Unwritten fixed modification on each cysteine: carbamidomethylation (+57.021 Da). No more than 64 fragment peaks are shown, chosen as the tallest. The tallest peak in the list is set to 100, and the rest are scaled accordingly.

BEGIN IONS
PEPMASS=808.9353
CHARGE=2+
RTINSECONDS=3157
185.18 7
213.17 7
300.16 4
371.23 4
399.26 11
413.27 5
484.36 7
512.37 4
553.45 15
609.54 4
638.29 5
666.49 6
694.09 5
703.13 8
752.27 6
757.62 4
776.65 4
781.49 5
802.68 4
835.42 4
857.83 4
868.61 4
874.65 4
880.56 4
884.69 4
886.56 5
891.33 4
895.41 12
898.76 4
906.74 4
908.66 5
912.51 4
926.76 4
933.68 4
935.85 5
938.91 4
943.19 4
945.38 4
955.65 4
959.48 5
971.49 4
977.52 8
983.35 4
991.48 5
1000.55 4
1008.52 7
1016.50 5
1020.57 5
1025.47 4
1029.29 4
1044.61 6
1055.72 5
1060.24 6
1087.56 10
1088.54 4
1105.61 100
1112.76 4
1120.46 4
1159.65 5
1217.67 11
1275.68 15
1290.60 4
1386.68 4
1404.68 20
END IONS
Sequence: IVEGLPINDFSREK 0.99
Modifications: none; Elemental formula: C72H117N19O23; Error: -0.6 ppm; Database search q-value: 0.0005; Protein match: Malate dehydrogenase (MDH1, A0A6J0UFW8); Taxon: Pogona vitticeps; Order not fixed by the main ion series: I1-V2, F10-K14
Interpreted peaks: a2 (185.18); b2 (213.17); a4 (371.23); b4 (399.26); a5 (484.36); b5 (512.37); y9^2+ (553.45); y5 (666.49); y6 (781.49); y7 (895.41); y8-17 (991.48); y8 (1008.52); y9-18 (1087.56); y9 (1105.61); y11 (1275.68); y12-18 (1386.68); y12 (1404.68)

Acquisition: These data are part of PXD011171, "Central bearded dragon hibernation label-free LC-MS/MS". The specimen is from Pogona vitticeps. Protease: trypsin. Data acquired on Orbitrap Fusion Lumos. The fragment scans are low resolution (about ±0.5 m/z).